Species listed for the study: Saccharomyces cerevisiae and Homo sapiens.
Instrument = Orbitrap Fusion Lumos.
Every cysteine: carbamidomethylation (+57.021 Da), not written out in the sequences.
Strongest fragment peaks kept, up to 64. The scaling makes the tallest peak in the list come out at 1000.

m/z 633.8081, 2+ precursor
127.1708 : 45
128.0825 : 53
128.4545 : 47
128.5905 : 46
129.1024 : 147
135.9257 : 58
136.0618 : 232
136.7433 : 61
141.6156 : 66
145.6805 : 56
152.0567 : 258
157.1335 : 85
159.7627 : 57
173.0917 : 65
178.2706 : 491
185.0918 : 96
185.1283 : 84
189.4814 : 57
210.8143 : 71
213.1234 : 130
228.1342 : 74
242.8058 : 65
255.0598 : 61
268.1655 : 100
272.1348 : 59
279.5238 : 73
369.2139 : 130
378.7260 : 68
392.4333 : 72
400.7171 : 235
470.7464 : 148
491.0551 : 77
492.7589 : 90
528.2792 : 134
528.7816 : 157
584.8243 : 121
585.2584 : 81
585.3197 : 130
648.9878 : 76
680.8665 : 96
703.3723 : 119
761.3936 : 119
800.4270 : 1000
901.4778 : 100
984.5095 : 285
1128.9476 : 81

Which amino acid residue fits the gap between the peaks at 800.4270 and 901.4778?
The spacing comes out at 101.0508. That corresponds to threonine (T), residue mass 101.0477.

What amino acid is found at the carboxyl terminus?
Arginine (R)

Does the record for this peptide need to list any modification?
Yes, namely phosphorylation on T3.

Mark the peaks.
{"y6": 703.3723, "y7": 800.4270, "y7 2+": 400.7171, "y8": 901.4778, "b2": 185.1283, "y9-H3PO4": 984.5095, "y9-H3PO4 2+": 492.7589, "y10-H3PO4 2+": 528.2792, "b3-H3PO4": 268.1655, "b4-H3PO4": 369.2139, "a2": 157.1335, "p-H3PO4 2+": 584.8243, "y10-H3PO4 2+ isotope": 528.7816, "p-H3PO4 2+ isotope": 585.3197}

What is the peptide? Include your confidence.
IAT(+79.97)TPEAQISR - fairly confident; alternatively IATT(+79.97)PEAQISR - doubtful
Positional isomers that this scan does not fully resolve.

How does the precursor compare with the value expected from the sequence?
Compared with the calculated m/z (633.8081), the error amounts to 0.0 ppm.

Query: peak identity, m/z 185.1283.
m/z 185.1283 corresponds to b2, i.e. the first 2 residues (IA), charge 1+.

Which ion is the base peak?
The peak at m/z 800.4270 is y7: the last 7 residues (PEAQISR), charge 1+.